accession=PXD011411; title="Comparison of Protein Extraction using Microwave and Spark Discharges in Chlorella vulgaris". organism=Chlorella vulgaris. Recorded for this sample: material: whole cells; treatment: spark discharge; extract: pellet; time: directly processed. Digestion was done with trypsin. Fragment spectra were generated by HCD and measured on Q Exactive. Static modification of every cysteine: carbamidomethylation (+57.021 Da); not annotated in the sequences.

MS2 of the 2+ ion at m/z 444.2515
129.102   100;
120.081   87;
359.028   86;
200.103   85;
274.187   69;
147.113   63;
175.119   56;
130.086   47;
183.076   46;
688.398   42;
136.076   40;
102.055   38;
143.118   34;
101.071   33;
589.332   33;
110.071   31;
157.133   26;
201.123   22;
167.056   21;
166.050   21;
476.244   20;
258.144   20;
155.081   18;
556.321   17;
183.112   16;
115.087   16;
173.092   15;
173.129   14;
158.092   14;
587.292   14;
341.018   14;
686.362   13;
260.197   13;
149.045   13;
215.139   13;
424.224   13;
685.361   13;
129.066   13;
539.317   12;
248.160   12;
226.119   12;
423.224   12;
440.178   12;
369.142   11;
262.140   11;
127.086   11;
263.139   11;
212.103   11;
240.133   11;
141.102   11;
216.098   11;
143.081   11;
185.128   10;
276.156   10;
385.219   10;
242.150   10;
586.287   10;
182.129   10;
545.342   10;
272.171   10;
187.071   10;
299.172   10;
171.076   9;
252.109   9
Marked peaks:
y1: 175.119
y2: 274.187
y4: 476.244
y5: 589.332
y6: 688.398
b2: 200.103
b3: 299.172
y1-NH3: 158.092
b2-NH3: 183.076
Imm-Q: 101.071
Call: AQVLSDVR [95%]
Modified residues: none; Precursor error: +1.4 ppm; Explained intensity: 27%; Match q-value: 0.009; Protein's organism: Chlorella vulgaris; Neutral mass: 886.488 Da; Order not fixed by the main ion series: A1-Q2, S5-D6